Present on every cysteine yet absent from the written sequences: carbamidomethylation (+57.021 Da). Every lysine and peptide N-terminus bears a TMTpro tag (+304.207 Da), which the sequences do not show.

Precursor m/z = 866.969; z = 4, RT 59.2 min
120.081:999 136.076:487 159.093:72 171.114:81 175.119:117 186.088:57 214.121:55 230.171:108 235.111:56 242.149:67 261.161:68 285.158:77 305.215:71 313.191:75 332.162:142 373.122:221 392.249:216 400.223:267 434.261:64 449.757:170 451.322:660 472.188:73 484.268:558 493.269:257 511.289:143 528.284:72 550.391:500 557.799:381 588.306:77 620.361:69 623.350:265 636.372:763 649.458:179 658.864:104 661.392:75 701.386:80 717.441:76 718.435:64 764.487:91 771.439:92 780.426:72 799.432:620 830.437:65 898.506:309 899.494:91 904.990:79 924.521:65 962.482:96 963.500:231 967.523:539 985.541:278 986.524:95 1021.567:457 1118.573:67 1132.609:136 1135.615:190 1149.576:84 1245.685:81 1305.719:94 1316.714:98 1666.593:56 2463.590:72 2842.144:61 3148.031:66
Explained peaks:
120.081 imm. F
136.076 imm. Y
171.114 int(VA)
214.121 int(VN)
242.149 int(LAG)
261.161 int(FL)
285.158 int(AVN)
305.215 intact tag
313.191 int(AAAV)
373.122 int(PCD)
392.249 b1
451.322 y1
472.188 int(PCDV)
511.289 y6++
550.391 y2
636.372 b3
649.458 y3
764.487 y4
771.439 a4
799.432 b4
898.506 b5
924.521 y5
967.523 b6-H2O
985.541 b6
1021.567 y6
1118.573 y7-NH3
1132.609 b7
1135.615 y7
1245.685 b8
1305.719 y9
1316.714 b9
Proposed peptide: SPFYVSFLAGCVAGSAAAVAVNPCDVVK
Estimated probability: 99%
Mods: only the fixed ones
Formula: C144[13C]14H248N34[15N]4O44S2

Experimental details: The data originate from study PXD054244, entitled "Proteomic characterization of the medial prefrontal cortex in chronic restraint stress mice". The specimen is from Mus musculus. The sample: material: medial prefrontal cortex. Peptides were produced with trypsin as the protease. The experiment used Orbitrap Fusion Lumos as its mass spectrometer.